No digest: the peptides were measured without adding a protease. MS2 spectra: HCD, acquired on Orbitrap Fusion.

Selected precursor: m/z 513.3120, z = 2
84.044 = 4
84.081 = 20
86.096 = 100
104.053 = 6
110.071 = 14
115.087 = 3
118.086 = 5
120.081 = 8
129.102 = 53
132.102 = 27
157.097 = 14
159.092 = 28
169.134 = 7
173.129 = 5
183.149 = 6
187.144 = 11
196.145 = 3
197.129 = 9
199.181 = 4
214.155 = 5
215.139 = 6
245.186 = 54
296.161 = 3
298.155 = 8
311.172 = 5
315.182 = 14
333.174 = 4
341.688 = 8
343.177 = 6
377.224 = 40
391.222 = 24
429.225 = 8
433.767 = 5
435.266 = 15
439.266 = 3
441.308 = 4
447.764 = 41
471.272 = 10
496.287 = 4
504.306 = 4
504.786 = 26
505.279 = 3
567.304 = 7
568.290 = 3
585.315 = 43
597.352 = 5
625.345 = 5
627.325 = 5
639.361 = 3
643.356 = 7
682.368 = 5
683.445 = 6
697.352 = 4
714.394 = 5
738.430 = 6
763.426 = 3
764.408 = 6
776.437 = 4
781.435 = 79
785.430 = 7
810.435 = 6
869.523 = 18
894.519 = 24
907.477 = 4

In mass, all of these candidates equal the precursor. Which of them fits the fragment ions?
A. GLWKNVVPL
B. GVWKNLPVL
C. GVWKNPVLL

It is C, GVWKNPVLL.

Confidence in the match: confident, 99%
Fragment ions:
84.081 K-NH3 immonium
86.096 L/I immonium
129.102 a(2)
132.102 y(1)
157.097 b(2)
159.092 W immonium
169.134 internal PV-CO
197.129 internal PV
245.186 y(2)
311.172 internal NPV
315.182 a(3)
333.174 b(6)-NH3^2
341.688 b(6)^2
343.177 b(3)
391.222 b(7)^2
429.225 internal WKN
435.266 y(7)^2
439.266 internal KNPV
441.308 y(4)
447.764 b(8)^2
471.272 b(4)
504.306 precursor-H2O^2
567.304 b(5)-H2O
568.290 b(5)-NH3
585.315 b(5)
682.368 b(6)
683.445 y(6)
763.426 b(7)-H2O
764.408 b(7)-NH3
781.435 b(7)
869.523 y(7)
894.519 b(8)